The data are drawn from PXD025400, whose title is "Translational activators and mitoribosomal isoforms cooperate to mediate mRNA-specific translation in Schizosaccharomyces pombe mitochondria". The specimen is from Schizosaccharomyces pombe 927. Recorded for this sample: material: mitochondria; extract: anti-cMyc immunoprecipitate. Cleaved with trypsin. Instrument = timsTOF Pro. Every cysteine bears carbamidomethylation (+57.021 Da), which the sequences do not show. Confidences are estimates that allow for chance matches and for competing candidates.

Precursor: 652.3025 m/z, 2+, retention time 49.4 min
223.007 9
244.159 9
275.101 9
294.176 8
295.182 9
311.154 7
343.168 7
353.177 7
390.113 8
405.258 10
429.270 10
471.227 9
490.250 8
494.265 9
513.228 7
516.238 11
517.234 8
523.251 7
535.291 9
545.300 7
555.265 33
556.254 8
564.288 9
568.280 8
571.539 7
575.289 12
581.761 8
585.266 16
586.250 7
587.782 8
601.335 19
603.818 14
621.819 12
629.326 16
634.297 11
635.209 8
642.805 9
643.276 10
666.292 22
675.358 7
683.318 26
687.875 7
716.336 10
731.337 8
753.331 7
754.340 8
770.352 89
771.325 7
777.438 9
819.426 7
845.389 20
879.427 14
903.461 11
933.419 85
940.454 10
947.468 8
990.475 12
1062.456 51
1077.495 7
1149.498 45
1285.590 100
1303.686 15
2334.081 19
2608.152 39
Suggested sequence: QLEYSQCTFK (confident, 99%)
PTMs: only the fixed ones
Formula: C57H86N14O19S
Mass error: -0.8 ppm
Explained intensity: 35%
Bond coverage: 6 of 9
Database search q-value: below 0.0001
Protein match: Uncharacterized protein PYUK71.03c (SPAPYUK71.03c, Q9UT00)
Residues: 968-977
Protein's organism: Schizosaccharomyces pombe
Precursor neutral mass: 1302.590 Da
Explained peaks: {"y2": 294.176, "b3-H2O": 353.177, "b4-H2O": 516.238, "b4-NH3": 517.234, "y4": 555.265, "y5-NH3": 666.292, "y5": 683.318, "b6-H2O": 731.337, "y6-NH3": 753.331, "y6": 770.352, "y7": 933.419, "y8": 1062.456}